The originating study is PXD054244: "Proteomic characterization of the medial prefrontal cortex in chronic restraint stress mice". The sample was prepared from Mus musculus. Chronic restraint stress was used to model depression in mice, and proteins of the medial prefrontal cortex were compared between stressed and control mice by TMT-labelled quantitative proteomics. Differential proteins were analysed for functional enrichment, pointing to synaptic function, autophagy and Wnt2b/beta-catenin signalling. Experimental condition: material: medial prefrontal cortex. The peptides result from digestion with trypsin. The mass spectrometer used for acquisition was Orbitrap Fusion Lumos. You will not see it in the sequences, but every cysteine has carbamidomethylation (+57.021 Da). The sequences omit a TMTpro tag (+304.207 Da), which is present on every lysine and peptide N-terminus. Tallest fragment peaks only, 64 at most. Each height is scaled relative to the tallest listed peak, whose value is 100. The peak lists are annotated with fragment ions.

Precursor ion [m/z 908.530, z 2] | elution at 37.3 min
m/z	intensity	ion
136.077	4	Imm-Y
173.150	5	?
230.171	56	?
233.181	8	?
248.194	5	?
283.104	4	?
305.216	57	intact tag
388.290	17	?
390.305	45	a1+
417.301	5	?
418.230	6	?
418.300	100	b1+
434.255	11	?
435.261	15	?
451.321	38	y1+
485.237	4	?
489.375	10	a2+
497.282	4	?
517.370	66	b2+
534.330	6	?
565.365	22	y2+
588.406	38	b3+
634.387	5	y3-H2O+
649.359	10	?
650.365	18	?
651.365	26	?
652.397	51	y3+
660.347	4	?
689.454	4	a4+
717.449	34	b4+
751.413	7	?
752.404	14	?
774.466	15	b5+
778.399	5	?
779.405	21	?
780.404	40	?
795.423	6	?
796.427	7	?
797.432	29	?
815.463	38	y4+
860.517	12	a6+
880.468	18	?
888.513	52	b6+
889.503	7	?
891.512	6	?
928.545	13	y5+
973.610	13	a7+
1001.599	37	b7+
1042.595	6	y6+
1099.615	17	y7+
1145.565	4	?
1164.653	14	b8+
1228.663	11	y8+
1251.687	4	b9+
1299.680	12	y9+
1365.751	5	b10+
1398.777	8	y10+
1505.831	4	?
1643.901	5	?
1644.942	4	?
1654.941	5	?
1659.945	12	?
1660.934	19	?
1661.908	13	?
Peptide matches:
1. LVAEGNLYSNK: 0.99
Modifications: only the fixed ones; Chemical formula: C69[13C]14H136N16[15N]4O24; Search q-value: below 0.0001; Source protein: Spectrin beta chain, erythrocytic (Sptb, P15508); Residues: 1226-1236